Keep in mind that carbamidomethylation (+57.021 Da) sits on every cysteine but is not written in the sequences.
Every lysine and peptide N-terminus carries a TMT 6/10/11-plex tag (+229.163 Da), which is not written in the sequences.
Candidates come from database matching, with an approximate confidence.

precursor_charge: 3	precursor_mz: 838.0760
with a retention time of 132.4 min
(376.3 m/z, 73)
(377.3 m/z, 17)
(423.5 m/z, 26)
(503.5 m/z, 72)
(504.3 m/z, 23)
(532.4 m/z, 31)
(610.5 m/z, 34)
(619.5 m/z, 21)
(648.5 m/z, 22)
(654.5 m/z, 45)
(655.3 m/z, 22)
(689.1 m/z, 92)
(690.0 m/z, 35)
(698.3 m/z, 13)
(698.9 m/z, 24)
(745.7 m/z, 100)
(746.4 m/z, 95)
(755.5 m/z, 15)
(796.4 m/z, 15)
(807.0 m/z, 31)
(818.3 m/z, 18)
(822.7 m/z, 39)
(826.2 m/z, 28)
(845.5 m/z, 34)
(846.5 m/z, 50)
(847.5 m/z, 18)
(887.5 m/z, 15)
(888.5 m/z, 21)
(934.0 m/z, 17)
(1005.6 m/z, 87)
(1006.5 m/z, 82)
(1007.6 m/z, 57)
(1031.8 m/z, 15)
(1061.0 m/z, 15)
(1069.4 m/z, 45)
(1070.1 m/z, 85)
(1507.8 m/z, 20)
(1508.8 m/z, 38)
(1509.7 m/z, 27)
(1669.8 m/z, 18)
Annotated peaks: 376.3 [y1], 377.3 [y1 M+1], 423.5 [y6^2], 503.5 [y7^2], 532.4 [y3], 654.5 [b9^2], 689.1 [b10-18^2], 745.7 [b11-18^2], 845.5 [y6], 887.5 [b5], 1005.6 [y7], 1069.4 [b17^2], 1507.8 [b11]
Call: NEDLWDSM[+15.9949]ASICPTDGVK
Est. probability: 0.90
Alternatives: nothing close
Formula: C101[13C]8H172N24[15N]2O37S2; Explained intensity: 43%; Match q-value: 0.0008; Protein's organism: Homo sapiens; Observed mass: 2511.206 Da

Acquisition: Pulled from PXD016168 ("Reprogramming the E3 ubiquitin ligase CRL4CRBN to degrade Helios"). The sample was sourced from Homo sapiens. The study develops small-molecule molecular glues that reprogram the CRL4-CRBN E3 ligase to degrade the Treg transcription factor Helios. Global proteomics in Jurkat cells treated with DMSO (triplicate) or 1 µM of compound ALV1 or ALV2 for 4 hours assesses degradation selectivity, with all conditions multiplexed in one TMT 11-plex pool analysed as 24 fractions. Conditions of this sample: run type: fraction series; strain: Jurkat; material: cells; health: T-cell acute lymphoblastic leukemia cell line; time: 4 hours; tmt channels: vehicle (DMSO) x3, ALV1 1 µM, ALV2 1 µM; fraction: 14. Enzymatic digestion was performed using trypsin. Spectra were recorded on Orbitrap Fusion Lumos using CID fragmentation. Fragment tolerance: 0.5 m/z.